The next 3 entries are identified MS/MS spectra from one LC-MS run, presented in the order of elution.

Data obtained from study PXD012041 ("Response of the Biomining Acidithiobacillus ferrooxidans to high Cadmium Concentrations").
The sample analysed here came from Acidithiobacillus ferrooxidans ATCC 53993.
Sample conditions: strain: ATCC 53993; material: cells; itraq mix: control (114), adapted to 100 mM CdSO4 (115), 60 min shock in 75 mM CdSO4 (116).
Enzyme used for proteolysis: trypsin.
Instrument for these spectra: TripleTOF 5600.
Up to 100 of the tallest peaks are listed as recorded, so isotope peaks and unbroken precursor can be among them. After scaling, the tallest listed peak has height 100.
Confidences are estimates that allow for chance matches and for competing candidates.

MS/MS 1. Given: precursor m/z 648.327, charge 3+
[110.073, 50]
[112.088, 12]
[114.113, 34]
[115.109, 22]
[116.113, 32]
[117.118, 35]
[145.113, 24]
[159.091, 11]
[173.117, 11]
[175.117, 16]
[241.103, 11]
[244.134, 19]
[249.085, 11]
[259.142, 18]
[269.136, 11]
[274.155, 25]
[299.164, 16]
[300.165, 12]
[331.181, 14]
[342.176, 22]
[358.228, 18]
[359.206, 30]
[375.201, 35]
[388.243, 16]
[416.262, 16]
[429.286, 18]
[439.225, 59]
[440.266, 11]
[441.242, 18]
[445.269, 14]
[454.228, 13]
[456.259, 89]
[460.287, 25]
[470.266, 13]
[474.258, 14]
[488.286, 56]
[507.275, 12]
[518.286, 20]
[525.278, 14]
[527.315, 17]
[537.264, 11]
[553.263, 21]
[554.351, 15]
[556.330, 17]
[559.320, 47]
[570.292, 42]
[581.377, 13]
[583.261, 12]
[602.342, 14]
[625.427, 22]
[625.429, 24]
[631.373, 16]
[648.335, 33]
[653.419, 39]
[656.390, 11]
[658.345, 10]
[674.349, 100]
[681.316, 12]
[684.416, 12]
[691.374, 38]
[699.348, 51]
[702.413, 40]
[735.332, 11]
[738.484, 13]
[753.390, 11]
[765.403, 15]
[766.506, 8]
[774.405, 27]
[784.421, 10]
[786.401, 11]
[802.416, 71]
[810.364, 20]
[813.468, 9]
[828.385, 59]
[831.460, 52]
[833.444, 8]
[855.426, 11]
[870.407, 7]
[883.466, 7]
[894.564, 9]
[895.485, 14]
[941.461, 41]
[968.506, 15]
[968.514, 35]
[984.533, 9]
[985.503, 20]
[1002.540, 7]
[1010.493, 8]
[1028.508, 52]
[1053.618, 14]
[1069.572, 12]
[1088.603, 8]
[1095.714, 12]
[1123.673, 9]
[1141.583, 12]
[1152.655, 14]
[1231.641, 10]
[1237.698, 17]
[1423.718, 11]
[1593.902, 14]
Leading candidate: (+144.10)-ETLADQLSLEENPPSR (confidence 99%)
Backbone bonds with an ion: 14 of 15 | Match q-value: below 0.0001 | Precursor neutral mass: 1941.959 Da
Matched peaks:
- 112.088: Imm-R-17
- 114.113: reporter ion
- 115.109: reporter ion
- 116.113: reporter ion
- 117.118: reporter ion
- 175.117: y1
- 274.155: b1
- 342.176: y3-17
- 359.206: y3
- 375.201: b2
- 439.225: y4-17
- 456.259: y4
- 460.287: a3
- 470.266: b3-18
- 488.286: b3
- 553.263: y5-17
- 559.320: b4
- 570.292: y5
- 648.335: precursor^3
- 674.349: b5
- 699.348: y6
- 802.416: b6
- 810.364: y7-18
- 828.385: y7
- 941.461: y8
- 984.533: b8-18
- 985.503: b8-17
- 1002.540: b8
- 1010.493: y9-18
- 1028.508: y9
- 1141.583: y10

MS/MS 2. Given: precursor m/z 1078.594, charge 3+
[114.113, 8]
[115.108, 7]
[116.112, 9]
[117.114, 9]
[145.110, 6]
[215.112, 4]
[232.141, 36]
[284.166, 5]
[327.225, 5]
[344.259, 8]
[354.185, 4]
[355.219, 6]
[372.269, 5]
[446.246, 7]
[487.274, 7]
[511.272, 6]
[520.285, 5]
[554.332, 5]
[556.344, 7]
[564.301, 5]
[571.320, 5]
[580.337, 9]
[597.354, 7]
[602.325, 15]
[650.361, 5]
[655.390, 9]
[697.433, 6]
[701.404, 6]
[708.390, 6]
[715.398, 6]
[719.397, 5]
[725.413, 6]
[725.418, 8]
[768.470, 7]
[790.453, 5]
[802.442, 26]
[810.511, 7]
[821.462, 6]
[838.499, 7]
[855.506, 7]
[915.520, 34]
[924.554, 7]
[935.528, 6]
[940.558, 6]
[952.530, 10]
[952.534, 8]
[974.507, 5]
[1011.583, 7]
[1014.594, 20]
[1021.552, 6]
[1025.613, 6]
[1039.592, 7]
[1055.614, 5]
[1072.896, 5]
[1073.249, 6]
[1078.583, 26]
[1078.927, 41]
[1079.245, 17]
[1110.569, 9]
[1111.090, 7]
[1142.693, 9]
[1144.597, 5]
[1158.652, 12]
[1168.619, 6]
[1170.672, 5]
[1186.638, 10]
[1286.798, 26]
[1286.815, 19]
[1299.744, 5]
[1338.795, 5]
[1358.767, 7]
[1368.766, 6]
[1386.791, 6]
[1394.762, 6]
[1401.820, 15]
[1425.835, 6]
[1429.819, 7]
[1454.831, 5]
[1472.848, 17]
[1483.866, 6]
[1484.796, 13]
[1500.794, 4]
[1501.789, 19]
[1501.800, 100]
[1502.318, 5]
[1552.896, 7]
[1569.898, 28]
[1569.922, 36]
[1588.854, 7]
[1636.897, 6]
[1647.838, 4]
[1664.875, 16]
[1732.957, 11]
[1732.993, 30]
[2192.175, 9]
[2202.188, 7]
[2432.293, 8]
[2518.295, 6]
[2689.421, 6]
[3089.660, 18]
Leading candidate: (+144.10)-RAPQQLNSFLSDYPADK(+144.10)VLSLGVVDGR (confidence 99%)
Backbone bonds with an ion: 20 of 26 | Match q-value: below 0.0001 | Precursor neutral mass: 3232.760 Da
Matched peaks:
- 114.113: reporter ion
- 115.108: reporter ion
- 116.112: reporter ion
- 117.114: reporter ion
- 145.110: whole tag
- 215.112: y2-17
- 232.141: y2
- 344.259: a2
- 355.219: b2-17
- 372.269: int(K(+144.10)V)
- 520.285: b8^2
- 580.337: b4-17
- 597.354: b4
- 602.325: y6
- 650.361: b10^2
- 655.390: int(PADK(+144.10)V)
- 701.404: y12^2
- 708.390: b5-17
- 715.398: y7
- 725.418: b5
- 768.470: int(PADK(+144.10)VL)
- 802.442: y8
- 821.462: b6-17
- 838.499: b6
- 915.520: y9
- 935.528: b7-17
- 952.534: b7
- 974.507: b16^2
- 1011.583: a8
- 1014.594: y10
- 1021.552: b8-18
- 1039.592: b8
- 1072.896: precursor-17^3
- 1078.583: precursor^3
- 1078.927: precursor^3 isotope
- 1110.569: b17^2
- 1158.652: a9
- 1168.619: b9-18
- 1186.638: b9
- 1286.798: y11
- 1299.744: b10
- 1368.766: b11-18
- 1394.762: b23^2
- 1401.820: y12
- 1454.831: y13-18
- 1472.848: y13
- 1501.789: b12
- 1501.800: b25^2
- 1552.896: y14-17
- 1569.898: y14
- 1647.838: b13-17
- 1664.875: b13
- 1732.957: y15
- 2202.188: b17-18
- 2432.293: b19
- 2689.421: b22

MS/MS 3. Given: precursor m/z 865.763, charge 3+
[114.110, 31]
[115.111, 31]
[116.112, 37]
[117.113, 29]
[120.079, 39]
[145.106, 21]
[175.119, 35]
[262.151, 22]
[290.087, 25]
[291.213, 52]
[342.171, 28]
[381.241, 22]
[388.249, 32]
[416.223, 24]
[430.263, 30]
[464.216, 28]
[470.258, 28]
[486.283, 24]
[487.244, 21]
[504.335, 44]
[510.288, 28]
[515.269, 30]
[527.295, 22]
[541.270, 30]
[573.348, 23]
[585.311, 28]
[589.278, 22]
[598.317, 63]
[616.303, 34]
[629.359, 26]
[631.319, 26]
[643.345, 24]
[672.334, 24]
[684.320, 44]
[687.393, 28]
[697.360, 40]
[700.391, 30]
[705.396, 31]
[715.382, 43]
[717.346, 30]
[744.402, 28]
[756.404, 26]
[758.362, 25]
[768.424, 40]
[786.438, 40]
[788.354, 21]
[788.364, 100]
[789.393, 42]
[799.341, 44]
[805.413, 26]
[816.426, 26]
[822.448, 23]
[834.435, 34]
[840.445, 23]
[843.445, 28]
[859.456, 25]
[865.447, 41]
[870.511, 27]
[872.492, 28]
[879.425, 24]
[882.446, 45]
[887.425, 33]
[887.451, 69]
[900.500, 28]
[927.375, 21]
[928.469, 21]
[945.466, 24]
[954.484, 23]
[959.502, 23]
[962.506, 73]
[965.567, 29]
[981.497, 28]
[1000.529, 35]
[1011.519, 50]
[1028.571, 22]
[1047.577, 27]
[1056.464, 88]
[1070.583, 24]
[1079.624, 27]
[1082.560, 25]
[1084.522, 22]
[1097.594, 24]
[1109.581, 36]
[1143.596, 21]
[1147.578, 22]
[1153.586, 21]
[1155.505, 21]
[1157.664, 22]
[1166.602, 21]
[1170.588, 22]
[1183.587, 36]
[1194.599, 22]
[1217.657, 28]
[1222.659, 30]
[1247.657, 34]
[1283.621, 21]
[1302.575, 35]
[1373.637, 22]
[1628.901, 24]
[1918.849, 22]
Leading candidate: (+144.10)-FLVSNQEFLAFVEQDGYSDSR (confidence 99%)
Backbone bonds with an ion: 11 of 20 | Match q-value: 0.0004 | Precursor neutral mass: 2594.267 Da
Matched peaks:
- 114.110: reporter ion
- 115.111: reporter ion
- 116.112: reporter ion
- 117.113: reporter ion
- 120.079: Imm-F
- 175.119: y1
- 262.151: y2
- 464.216: y4
- 504.335: b3
- 573.348: b4-18
- 687.393: b5-18
- 705.396: b5
- 816.426: b6-17
- 927.375: y8
- 945.466: b7-17
- 962.506: b7
- 1109.581: b8
- 1155.505: y10
- 1222.659: b9
- 1302.575: y11